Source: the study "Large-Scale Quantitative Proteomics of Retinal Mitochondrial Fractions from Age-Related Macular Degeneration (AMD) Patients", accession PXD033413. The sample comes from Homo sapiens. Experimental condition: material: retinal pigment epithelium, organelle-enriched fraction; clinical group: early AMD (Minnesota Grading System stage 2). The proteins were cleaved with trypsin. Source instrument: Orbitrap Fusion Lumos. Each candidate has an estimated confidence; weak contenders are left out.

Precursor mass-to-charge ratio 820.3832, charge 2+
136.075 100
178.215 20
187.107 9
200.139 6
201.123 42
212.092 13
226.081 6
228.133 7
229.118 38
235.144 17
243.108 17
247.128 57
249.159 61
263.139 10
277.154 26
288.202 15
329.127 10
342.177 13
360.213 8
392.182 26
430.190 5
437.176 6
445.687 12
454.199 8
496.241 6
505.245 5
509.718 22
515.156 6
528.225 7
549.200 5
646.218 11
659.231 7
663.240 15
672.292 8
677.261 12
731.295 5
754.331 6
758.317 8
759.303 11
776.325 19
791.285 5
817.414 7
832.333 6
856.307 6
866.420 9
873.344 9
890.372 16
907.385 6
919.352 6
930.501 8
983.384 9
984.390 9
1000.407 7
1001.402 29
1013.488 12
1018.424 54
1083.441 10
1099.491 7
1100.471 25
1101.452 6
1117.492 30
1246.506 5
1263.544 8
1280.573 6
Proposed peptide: VSC(+57.02)SDNLNQVYIDI (confident, 99%)
Intensity explained: 68%
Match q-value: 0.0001
Protein: Inositol polyphosphate 5-phosphatase K (INPP5K, Q9BT40)
Observed mass: 1638.752 Da
Termini: one end was not made by the enzyme
Marked peaks: 247.128 [y2], 360.213 [y3], 187.107 [b2], 549.200 [b5], 663.240 [b6], 776.325 [b7], 890.372 [b8], 1018.424 [b9], 1117.492 [b10], 1280.573 [b11], 229.118 [y2-18], 329.127 [b3-18], 646.218 [b6-17], 758.317 [b7-18], 759.303 [b7-17], 873.344 [b8-17], 1000.407 [b9-18], 1001.402 [b9-17], 1099.491 [b10-18], 1100.471 [b10-17], 1263.544 [b11-17], 200.139 [internal NL-28], 228.133 [internal NL], 235.144 [internal VY-28], 243.108 [internal NQ], 249.159 [internal YI-28], 263.139 [internal VY], 277.154 [internal YI], 342.177 [internal NLN], 392.182 [internal YID], 136.075 [Y immonium]